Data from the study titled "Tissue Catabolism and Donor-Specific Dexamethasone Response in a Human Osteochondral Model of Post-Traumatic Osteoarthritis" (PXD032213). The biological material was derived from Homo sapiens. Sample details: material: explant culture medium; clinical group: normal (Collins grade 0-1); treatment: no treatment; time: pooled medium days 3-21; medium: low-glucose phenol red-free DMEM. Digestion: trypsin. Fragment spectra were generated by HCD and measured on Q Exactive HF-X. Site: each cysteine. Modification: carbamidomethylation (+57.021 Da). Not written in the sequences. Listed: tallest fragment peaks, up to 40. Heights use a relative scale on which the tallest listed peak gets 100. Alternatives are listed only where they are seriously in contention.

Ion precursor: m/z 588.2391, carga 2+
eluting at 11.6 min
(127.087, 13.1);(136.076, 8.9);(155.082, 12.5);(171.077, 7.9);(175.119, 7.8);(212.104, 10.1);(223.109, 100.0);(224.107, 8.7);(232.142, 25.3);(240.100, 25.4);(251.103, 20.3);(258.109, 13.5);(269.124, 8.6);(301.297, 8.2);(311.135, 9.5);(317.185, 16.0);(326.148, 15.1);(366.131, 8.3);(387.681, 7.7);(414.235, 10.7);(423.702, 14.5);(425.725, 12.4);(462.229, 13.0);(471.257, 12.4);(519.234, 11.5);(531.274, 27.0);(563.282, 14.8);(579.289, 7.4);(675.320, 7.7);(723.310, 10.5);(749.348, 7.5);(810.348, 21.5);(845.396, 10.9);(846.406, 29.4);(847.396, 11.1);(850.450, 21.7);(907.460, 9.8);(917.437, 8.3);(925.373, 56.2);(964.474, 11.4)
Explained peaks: 175.119 y1+ | 232.142 y2+ | 462.229 y4+ | 563.282 y5+ | 723.310 y6+ | 810.348 y7+ | 925.373 y8+ | 251.103 b2+ | 366.131 b3+ | 223.109 a2+ | 136.076 imm. Y
Best match: SYDSCTTEGR (confidence 99%)
PTMs: only the fixed ones | Formula: C45H70N14O21S | Mass error: +6.4 ppm | Share of listed intensity explained: 44% | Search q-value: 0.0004 | Protein's organism: Homo sapiens | Stretches of unproven order: S1-Y2, T7-E8